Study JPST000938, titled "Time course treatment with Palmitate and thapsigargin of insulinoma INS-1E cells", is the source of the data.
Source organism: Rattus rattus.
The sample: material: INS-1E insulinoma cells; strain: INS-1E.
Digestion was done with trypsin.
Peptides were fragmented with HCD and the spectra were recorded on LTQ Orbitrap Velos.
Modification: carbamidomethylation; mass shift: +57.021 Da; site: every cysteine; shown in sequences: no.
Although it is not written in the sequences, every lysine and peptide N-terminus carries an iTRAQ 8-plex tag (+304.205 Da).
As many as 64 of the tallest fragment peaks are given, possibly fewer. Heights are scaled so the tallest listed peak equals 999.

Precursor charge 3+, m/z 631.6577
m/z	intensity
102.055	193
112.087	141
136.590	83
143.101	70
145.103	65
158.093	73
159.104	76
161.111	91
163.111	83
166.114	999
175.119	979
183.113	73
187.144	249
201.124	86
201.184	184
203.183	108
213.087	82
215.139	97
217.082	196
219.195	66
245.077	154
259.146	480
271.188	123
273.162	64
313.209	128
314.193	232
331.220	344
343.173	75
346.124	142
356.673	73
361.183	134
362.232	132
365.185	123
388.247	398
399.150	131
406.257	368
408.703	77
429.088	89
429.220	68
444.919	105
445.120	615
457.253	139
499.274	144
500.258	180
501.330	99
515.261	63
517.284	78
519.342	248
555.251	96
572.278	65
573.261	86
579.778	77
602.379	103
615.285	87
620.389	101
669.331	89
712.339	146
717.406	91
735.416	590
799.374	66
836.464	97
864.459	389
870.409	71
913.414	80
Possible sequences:
1) TLTDEVNSPDADRR	confident
Mods: only the fixed ones | Elemental formula: C70[13C]7H129N24[15N]O30 | Monoisotopic mass: 1891.9542 Da | Precursor mass error: -1.6 ppm | Bonds covered: 10 of 13 | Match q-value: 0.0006 | Observed mass: 1891.951 Da
Ion assignments: 102.06 (Imm-E); 112.09 (Imm-R-NH3); 158.09 (y1-NH3); 166.11 (y2++); 175.12 (y1); 187.14 (internal LT-CO); 213.09 (internal PD); 215.14 (internal LT); 217.08 (internal TD); 245.08 (internal DE); 259.15 (y4++); 313.21 (y2-H2O); 314.19 (y2-NH3); 331.22 (y2); 343.17 (internal ADR); 346.12 (internal TDE); 356.67 (y6-NH3++); 365.19 (y6++); 399.15 (internal PDAD); 406.26 (b1); 408.70 (y7++); 429.22 (y3-NH3); 499.27 (y4-H2O); 500.26 (y4-NH3); 501.33 (b2-H2O); 515.26 (y9++); 517.28 (y4); 519.34 (b2); 555.25 (internal PDADR); 579.78 (y10++); 602.38 (b3-H2O); 615.29 (y5-NH3); 620.39 (b3); 712.34 (y6-NH3); 717.41 (b4-H2O); 735.42 (b4); 799.37 (y7-NH3); 836.46 (a5); 864.46 (b5); 913.41 (y8-NH3)